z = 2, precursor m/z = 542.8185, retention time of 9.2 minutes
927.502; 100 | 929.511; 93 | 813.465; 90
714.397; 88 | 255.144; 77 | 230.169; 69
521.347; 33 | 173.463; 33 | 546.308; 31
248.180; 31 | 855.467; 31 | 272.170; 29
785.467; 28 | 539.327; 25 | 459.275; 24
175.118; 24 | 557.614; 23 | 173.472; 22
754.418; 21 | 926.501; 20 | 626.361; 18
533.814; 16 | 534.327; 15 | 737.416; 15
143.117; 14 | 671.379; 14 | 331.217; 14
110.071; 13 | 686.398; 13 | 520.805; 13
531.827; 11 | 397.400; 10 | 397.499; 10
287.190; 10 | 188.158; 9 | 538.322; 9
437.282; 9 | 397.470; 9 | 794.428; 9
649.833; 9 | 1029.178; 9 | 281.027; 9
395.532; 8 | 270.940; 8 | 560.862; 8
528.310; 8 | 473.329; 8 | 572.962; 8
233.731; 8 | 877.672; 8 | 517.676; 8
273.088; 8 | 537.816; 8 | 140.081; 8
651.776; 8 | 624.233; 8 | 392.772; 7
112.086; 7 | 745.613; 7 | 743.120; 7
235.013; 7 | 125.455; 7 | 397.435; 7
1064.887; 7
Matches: {"(+229.16)-TQSPAVPR": "99%"}
Mods: a TMT 6/10/11-plex tag on the N-terminus; Precursor mass error: -1.4 ppm; Explained intensity: 44%; Backbone bonds with an ion: 6 of 7; Protein: Actin interacting protein 3 C-terminal domain-containing protein (CTHT_0015710, G0S222); Species: Chaetomium thermophilum; Residues the ladder does not order: P4-A5
Fragment annotation: 175.118 (y1), 272.170 (y2), 539.327 (y5), 626.361 (y6), 754.418 (y7), 331.217 (b1), 459.275 (b2), 546.308 (b3), 714.397 (b5), 813.465 (b6), 255.144 (y2-NH3), 686.398 (a5), 785.467 (a6), 533.814 (precursor-H2O^2), 112.086 (Imm-R-NH3), 230.169 (tag ion)

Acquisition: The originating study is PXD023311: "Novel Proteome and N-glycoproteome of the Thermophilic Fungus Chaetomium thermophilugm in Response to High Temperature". Source species: Thermochaetoides thermophila. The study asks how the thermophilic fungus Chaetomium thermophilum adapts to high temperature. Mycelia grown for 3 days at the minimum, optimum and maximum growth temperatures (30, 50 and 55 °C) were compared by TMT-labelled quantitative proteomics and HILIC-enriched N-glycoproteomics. Sample details: strain: CGMCC 3.17990; material: mycelium; medium: CCM medium; time: 3 days growth; temperature: 30, 50 and 55 °C mixed in one TMT set; fraction: 9. Protein cleavage by trypsin. Data were collected with HCD fragmentation on Q Exactive Plus.